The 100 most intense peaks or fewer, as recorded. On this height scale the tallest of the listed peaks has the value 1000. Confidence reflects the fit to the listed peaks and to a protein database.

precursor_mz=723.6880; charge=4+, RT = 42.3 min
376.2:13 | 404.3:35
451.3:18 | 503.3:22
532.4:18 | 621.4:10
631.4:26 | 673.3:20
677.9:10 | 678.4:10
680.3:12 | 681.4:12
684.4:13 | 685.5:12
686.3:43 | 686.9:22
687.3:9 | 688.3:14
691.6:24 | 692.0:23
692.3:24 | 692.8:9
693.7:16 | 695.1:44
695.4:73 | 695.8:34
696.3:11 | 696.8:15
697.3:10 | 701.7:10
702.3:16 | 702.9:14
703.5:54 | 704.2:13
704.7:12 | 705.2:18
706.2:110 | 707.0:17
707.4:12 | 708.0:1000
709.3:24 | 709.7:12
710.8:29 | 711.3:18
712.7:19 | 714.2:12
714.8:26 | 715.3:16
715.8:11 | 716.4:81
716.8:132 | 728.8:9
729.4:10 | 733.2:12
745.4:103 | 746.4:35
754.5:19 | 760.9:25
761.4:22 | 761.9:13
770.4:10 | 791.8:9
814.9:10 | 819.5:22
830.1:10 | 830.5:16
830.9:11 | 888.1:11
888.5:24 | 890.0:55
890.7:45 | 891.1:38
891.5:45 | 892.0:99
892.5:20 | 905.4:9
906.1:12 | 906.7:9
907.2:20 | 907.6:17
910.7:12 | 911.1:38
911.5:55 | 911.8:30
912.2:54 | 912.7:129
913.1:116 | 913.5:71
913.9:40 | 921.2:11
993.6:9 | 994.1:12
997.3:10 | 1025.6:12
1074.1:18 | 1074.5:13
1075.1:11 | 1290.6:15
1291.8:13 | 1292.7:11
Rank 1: (+304.21)-VVQNPPK(+304.21)PVM(+15.99)TTRPTAVK(+304.21)
Confidence: 90%
Chemical formula: C111[13C]21H226N28[15N]6O34S
Calculated mass: 2890.7248 Da
Precursor error: -0.7 ppm
Intensity explained: 11%
Bonds covered: 6 of 17
Protein: Formin-binding protein 4 (FNBP4, Q8N3X1)
Stretches of unproven order: P5-K7, P8-R13, P14-K18
Identified fragments: 716.8 = y14^3+; 745.4 = b4; 404.3 = b1; 746.4 = b4 isotope; 631.4 = b3; 760.9 = y11^2+; 503.3 = b2; 819.5 = y5

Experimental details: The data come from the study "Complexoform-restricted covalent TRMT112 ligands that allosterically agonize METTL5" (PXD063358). The origin of the sample is Homo sapiens. Recorded for this sample: strain: Ramos; material: cells; extract: streptavidin enrichment of probe-labelled proteins (protein-directed ABPP); method: TMT multiplex, MS3, Orbitrap; multiplexed conditions: DMSO or competitors FWG-1A, FWG-1B, FWG-2A, FWG-2B (50 µM, 3 h) followed by alkyne probes FWG-3A, FWG-3B, FWG-4A, FWG-4B (10 µM, 1 h); fraction: 01. Protease: trypsin. Fragmentation = CID. Low-resolution MS/MS; allow 0.5 m/z on fragment masses.